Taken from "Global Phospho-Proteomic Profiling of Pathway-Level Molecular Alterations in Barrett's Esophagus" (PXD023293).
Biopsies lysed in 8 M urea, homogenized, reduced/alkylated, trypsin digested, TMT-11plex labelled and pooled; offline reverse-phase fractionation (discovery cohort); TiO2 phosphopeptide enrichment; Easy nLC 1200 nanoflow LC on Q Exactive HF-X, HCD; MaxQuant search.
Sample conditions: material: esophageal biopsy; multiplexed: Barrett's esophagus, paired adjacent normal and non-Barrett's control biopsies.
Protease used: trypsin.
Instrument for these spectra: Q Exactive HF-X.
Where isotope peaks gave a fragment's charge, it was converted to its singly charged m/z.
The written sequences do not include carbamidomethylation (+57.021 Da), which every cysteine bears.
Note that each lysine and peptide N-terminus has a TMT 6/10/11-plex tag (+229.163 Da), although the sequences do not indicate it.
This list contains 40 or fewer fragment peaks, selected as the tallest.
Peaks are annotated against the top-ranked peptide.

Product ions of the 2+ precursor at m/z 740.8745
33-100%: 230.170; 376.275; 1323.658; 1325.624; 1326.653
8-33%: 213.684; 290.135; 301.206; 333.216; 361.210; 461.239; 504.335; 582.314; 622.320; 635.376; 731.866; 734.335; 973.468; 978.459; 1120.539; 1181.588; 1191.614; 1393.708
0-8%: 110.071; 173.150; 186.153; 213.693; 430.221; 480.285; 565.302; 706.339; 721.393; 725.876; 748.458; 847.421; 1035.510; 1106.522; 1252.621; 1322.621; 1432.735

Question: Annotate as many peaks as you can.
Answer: 230.170 = tag ion, 290.135 = y3, 333.216 = a1, 361.210 = b1, 430.221 = y9^2, 480.285 = a2, 565.302 = b3, 622.320 = b4, 731.866 = precursor-18^2, 973.468 = y11, 1035.510 = b9, 1120.539 = y12, 1191.614 = b10

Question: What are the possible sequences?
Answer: MFGGPGTASRPSS (firm)

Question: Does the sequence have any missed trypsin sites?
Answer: Missed cleavages: none.

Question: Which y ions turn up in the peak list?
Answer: y3, y9, y11 and y12.